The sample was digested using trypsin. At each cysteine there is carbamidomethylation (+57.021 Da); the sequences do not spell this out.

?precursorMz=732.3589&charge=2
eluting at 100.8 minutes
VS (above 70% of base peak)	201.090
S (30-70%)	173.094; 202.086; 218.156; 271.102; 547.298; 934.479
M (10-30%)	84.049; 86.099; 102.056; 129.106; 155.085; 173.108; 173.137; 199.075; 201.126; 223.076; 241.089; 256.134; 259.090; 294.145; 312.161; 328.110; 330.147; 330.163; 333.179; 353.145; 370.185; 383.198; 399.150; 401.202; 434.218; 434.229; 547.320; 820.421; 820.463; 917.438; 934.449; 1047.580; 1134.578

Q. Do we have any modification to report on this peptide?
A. No, none to report.

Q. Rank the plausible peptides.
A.
  AEESINSSVLTDAK (99%)

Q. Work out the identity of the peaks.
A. 218.156 (y2); 333.179 (y3); 434.229 (y4); 547.298 (y5); 820.463 (y8); 934.479 (y9); 1047.580 (y10); 1134.578 (y11); 201.090 (b2); 917.438 (b9); 201.126 (y2-NH3); 399.150 (b4-H2O); 173.094 (a2); 202.086 (internal NS); 86.099 (Imm-L/I); 102.056 (Imm-E)

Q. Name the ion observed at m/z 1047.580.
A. The peak at m/z 1047.580 is the ion y10, which here means the last 10 residues (INSSVLTDAK), charge 1+.

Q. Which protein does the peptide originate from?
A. Carbamoyl phosphate synthase large subunit (C2R72_04065, A0A2T6VK64, Helicobacter pylori), residues 463 to 476; the same sequence is also encoded elsewhere (other genes: 1).